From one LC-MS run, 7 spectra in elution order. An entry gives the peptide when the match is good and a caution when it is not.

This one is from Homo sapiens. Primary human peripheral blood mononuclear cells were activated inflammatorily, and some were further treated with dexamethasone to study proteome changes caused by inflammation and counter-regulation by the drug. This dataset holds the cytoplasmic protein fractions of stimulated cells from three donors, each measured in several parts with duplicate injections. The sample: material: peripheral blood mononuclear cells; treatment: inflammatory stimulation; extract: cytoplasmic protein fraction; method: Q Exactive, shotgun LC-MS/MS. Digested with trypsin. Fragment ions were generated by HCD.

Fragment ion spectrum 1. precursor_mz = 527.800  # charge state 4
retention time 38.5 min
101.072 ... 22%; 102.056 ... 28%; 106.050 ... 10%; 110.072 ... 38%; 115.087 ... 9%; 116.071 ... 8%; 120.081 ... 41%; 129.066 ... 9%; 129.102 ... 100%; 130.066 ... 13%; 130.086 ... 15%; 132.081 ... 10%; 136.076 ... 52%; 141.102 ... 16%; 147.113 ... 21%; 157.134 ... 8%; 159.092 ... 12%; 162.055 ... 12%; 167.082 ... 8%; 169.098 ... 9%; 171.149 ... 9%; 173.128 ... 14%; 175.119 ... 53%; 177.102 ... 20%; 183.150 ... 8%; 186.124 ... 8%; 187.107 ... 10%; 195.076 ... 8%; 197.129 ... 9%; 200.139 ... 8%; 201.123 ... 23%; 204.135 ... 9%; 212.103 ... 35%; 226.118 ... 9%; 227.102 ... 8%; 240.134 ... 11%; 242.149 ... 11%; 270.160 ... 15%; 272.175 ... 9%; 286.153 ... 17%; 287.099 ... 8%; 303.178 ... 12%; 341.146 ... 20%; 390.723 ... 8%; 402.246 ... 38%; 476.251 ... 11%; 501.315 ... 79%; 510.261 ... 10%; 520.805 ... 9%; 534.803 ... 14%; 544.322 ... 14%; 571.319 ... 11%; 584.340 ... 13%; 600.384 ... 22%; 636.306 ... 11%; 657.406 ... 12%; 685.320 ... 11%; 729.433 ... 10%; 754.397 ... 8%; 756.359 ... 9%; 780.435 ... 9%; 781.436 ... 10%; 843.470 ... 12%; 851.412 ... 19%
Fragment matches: 175.119 [y1 +R], 303.178 [y2 +Q], 402.246 [y3 +V], 501.315 [y4 +V], 600.384 [y5 +V], 729.433 [y6 +E], 843.470 [y7 +N], 186.124 [b2 +KG], 534.803 [b11^2], 584.340 [b12^2 +V], 286.153 [y2-NH3], 169.098 [b2-NH3], 226.118 [b3-NH3], 341.146 [internal PNE], 101.072 [imm(Q)], 102.056 [imm(E)], 110.072 [imm(H)], 120.081 [imm(F)]
Shortlist:
- KGGVASGFKHVVPNEVVVQR selected as M+1	90%

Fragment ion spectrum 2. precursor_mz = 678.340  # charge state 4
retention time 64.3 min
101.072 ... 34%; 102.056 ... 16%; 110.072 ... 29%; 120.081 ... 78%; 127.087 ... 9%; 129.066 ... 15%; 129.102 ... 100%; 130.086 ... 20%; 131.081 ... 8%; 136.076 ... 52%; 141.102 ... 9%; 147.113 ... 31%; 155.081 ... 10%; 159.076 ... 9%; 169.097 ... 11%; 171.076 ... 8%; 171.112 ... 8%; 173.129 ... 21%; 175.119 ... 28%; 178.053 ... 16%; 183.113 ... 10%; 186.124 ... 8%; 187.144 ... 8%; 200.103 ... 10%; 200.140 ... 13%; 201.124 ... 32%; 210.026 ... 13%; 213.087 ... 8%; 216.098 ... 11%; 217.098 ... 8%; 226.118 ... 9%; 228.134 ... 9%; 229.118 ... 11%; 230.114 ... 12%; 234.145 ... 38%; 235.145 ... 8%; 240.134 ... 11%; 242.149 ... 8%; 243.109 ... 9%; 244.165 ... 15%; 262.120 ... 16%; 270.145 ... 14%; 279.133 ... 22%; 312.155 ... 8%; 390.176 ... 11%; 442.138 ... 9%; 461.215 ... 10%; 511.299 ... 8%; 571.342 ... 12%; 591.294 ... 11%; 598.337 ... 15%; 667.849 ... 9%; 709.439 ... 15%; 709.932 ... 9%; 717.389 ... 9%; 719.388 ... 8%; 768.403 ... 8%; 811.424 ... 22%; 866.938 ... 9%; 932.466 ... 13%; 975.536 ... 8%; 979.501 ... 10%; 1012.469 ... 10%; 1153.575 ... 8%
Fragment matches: 147.113 [y1 +K], 234.145 [y2 +S], 591.294 [y5 +ELD], 719.388 [y6 +K], 975.536 [y8 +KQ], 667.849 [y11^2 +MLD], 717.389 [y12^2 +V], 811.424 [y14^2 +ST], 262.120 [b2 +FN], 390.176 [b3 +Q], 461.215 [b4 +A], 932.466 [b17^2], 129.102 [y1-H2O], 130.086 [y1-NH3], 866.938 [y15-NH3^2], 101.072 [imm(Q)], 102.056 [imm(E)], 120.081 [imm(F)], 235.145 [y2 isotope]
Shortlist:
- FNQAQSGN(deam)IQSTVMLDKQKELDSK	40%
- FNQAQSGNIQ(deam)STVMLDKQKELDSK	25%
- FNQAQ(deam)SGNIQSTVMLDKQKELDSK	20%
- FNQAQSGNIQSTVMLDKQKELDSK selected as M+1	10%

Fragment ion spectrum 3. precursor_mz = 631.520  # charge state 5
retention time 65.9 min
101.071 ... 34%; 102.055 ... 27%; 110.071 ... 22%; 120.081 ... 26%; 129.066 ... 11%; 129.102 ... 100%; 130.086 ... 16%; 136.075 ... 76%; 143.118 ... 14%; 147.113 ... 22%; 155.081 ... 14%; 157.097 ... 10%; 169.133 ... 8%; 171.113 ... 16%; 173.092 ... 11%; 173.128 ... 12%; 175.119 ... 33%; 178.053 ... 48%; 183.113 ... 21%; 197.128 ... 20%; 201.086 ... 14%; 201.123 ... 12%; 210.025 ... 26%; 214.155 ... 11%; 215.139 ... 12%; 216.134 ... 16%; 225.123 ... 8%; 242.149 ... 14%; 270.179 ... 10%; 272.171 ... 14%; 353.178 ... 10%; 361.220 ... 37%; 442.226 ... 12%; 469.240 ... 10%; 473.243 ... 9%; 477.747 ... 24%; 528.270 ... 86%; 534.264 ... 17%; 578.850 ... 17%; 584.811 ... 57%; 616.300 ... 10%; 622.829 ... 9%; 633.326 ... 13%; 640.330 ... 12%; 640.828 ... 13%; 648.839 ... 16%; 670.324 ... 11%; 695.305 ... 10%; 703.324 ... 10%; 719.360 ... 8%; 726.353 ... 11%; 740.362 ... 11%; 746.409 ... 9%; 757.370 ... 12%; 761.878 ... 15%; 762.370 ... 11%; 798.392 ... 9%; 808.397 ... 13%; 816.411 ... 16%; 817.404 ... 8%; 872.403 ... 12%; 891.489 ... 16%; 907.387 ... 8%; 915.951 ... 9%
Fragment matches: 175.119 [y1 +R], 361.220 [y3 +SV], 670.324 [y6 +HGD], 442.226 [y8^2 +GR], 477.747 [y9^2 +A], 528.270 [y10^2 +T], 584.811 [y11^2 +I], 648.839 [y12^2 +Q], 915.951 [y16^2], 216.134 [b2 +SK], 616.300 [b6], 703.324 [b7 +S], 816.411 [b8 +L], 872.403 [b15^2], 757.370 [b20^3], 640.330 [y12-NH3^2], 469.240 [b5-H2O], 798.392 [b8-H2O], 129.066 [internal AG], 155.081 [internal TA-H2O], 173.092 [internal TA], 173.128 [internal SL-CO], 183.113 [internal SL-H2O], 197.128 [internal IT-H2O], 201.086 [internal AE], 201.123 [internal SL], 214.155 [internal LQ-CO], 215.139 [internal IT], 242.149 [internal LQ], 101.071 [imm(Q)], 102.055 [imm(E)], 110.071 [imm(H)], 136.075 [imm(Y)], 640.828 [y12-NH3^2 isotope]
Shortlist:
- SKAEAESLYQSKYEELQITAGRHGDSVR selected as M+1	90%

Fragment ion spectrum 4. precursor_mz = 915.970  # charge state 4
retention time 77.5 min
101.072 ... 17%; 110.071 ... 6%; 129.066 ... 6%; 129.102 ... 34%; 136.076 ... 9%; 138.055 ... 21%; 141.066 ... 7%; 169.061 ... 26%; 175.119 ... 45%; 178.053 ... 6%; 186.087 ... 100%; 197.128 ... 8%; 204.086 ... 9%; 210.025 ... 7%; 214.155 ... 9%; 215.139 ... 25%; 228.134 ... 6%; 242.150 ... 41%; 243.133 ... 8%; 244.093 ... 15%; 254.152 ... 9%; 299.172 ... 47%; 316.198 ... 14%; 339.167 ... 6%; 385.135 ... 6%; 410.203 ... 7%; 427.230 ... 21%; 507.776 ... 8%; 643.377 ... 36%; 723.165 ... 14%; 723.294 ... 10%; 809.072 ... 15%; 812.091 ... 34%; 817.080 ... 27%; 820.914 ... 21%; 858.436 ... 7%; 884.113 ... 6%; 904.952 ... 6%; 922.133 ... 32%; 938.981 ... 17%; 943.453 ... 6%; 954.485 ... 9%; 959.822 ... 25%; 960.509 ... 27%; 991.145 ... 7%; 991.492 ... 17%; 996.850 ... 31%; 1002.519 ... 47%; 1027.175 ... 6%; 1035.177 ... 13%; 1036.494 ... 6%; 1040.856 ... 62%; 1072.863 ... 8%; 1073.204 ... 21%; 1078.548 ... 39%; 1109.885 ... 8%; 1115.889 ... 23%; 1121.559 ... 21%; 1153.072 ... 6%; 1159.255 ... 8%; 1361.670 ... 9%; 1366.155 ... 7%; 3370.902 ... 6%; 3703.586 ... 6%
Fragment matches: 175.119 [y1 +R], 507.776 [y8^2], 904.952 [y15^2], 812.091 [y20^3], 884.113 [y22^3 +TD], 922.133 [y23^3 +N], 959.822 [y24^3 +I], 1002.519 [y25^3 +Q], 1040.856 [y26^3 +D], 1078.548 [y27^3 +I], 186.087 [b2 +AN], 299.172 [b3 +L], 427.230 [b4 +Q], 169.061 [b2-NH3], 410.203 [b4-NH3], 214.155 [internal LQ-CO], 215.139 [internal LE-CO], 228.134 [internal NL], 242.150 [internal LQ], 243.133 [internal LE], 244.093 [internal DQ], 101.072 [imm(Q)], 110.071 [imm(H)]
Shortlist:
- ANLQIDQINTDLNLERSHAQKNENARQQLER selected as M+1	75%

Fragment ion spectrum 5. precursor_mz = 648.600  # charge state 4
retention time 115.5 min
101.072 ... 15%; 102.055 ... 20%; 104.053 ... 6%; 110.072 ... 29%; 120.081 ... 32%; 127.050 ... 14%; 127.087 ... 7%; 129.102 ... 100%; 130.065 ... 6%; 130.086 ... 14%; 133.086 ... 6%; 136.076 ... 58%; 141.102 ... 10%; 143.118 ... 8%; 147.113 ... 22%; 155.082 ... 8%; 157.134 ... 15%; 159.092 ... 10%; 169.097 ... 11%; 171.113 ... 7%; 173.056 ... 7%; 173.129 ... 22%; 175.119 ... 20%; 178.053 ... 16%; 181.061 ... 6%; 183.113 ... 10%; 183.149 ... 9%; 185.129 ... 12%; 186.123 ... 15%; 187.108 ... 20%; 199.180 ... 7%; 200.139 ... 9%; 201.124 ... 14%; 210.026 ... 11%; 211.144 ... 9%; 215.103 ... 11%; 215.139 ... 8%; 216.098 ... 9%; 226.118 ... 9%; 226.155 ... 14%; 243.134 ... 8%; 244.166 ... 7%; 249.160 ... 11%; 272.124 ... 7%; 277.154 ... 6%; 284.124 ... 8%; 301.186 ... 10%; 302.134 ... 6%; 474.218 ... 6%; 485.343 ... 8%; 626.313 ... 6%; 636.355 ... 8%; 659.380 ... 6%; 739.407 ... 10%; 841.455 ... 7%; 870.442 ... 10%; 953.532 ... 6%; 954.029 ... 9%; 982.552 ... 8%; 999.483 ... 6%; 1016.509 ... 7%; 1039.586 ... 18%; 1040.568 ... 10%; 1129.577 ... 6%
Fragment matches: 147.113 [y1 +K], 244.166 [y2 +P], 301.186 [y3 +G], 982.552 [y9], 1039.586 [y10 +G], 953.532 [y18^2], 129.102 [y1-H2O], 130.086 [y1-NH3], 226.155 [y2-H2O], 1016.509 [b20-H2O^2], 102.055 [imm(E)], 954.029 [y18^2 isotope]
Shortlist:
- (ac)-GDVDVTGPKVEGDLKGPEVDLKGPK	90%

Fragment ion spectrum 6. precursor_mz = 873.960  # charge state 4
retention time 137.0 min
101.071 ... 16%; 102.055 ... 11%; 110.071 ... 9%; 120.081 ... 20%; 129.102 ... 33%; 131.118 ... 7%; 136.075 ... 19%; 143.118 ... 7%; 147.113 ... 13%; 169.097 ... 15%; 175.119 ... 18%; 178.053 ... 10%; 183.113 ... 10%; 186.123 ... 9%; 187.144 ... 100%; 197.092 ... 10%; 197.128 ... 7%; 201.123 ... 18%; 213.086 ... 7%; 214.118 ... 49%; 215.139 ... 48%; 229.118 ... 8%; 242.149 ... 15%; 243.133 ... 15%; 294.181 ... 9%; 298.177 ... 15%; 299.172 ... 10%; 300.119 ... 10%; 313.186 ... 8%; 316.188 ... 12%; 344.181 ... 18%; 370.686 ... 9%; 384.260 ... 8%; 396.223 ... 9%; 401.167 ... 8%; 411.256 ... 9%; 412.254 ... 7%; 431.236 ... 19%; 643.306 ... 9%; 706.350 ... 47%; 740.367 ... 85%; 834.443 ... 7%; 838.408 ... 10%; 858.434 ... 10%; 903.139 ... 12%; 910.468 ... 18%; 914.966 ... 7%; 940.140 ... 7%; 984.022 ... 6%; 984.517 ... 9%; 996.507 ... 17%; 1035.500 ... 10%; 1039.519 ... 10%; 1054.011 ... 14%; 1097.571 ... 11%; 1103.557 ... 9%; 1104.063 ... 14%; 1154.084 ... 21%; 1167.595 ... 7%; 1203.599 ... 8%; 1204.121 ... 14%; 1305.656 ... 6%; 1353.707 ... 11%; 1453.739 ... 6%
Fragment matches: 175.119 [y1 +R], 431.236 [y3 +QQ], 643.306 [y5 +PD], 740.367 [y6 +P], 370.686 [y6^2], 910.468 [y8 +GI], 1039.519 [y9 +E], 1167.595 [y10 +K], 1353.707 [y24^2], 215.139 [b2 +TI], 316.188 [b3 +T], 197.128 [b2-H2O], 298.177 [b3-H2O], 411.256 [b4-H2O], 187.144 [a2], 300.119 [internal PSD], 344.181 [internal TLE], 401.167 [internal PSDT], 101.071 [imm(Q)], 102.055 [imm(E)]
Shortlist:
- TITLEVEPSDTIENVKAKIQDKEGIPPDQQR selected as M+1	30%
- TITLEVEPSDTIENVKAKIQ(deam)DKEGIPPDQQR	30%
- TITLEVEPSDTIEN(deam)VKAKIQDKEGIPPDQQR	30%

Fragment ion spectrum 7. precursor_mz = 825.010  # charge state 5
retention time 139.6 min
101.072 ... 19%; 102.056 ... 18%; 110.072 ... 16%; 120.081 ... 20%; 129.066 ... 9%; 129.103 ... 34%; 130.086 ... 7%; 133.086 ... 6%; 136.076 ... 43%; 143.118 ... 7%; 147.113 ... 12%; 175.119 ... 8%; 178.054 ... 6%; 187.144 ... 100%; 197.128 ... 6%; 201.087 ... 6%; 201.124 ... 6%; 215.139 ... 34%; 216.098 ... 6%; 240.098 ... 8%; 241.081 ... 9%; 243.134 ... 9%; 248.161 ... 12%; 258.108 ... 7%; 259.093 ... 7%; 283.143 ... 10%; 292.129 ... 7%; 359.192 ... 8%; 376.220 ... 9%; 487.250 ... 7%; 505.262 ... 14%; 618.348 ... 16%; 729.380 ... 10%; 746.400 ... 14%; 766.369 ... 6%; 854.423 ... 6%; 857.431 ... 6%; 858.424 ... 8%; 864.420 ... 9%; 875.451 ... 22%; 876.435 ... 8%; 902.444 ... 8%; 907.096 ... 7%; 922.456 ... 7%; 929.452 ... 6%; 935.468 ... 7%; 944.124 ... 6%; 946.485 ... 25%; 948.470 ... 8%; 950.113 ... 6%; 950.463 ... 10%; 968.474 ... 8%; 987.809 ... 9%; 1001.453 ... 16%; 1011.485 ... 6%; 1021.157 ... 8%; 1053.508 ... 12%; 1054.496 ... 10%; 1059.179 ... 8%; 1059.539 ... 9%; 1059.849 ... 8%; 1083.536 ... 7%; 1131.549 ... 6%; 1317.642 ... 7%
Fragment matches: 147.113 [y1 +K], 248.161 [y2 +T], 376.220 [y3 +Q], 505.262 [y4 +E], 618.348 [y5 +L], 746.400 [y6 +Q], 875.451 [y7 +E], 946.485 [y8 +A], 1317.642 [y11 +EEL], 215.139 [b2 +TL], 902.444 [b8], 1021.157 [b26^3], 129.103 [y1-H2O], 130.086 [y1-NH3], 359.192 [y3-NH3], 487.250 [y4-H2O], 729.380 [y6-NH3], 857.431 [y7-H2O], 858.424 [y7-NH3], 929.452 [y8-NH3], 197.128 [b2-H2O], 187.144 [a2], 201.087 [internal EA], 216.098 [internal SQ], 240.098 [internal QE-H2O], 241.081 [internal EE-H2O], 243.134 [internal LE], 258.108 [internal QE], 259.093 [internal EE], 101.072 [imm(Q)], 102.056 [imm(E)], 110.072 [imm(H)]
Shortlist:
- TLEEEAKTHEAQIQEMRQKHSQAVEELAEQLEQTK selected as M+1	60%
- TLEEEAKTHEAQIQ(deam)EMRQKHSQAVEELAEQLEQTK	5%
- TLEEEAKTHEAQIQEMRQKHSQ(deam)AVEELAEQLEQTK	5%
- TLEEEAKTHEAQ(deam)IQEMRQKHSQAVEELAEQLEQTK	5%